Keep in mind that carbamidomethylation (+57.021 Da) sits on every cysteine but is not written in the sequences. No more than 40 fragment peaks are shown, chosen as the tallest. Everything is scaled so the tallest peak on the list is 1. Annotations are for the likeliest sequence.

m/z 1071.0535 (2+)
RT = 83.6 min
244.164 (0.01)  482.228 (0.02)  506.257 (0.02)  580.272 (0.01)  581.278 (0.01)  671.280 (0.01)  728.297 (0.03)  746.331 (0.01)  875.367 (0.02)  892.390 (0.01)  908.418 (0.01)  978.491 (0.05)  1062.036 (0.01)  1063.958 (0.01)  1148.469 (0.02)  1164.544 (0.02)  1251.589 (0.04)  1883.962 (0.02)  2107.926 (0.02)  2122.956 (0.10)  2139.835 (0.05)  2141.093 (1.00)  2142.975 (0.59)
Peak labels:
b5: 482.228
prec-18(2+): 1062.036
y17: 1883.962
prec: 2141.093
Plausible peptides:
* SGIHSGDFQLAEIVSPGLWK (tentative)
Observed mass: 2140.092 Da

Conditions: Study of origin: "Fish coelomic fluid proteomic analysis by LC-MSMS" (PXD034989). Digestion enzyme: trypsin. The data come from timsTOF Pro.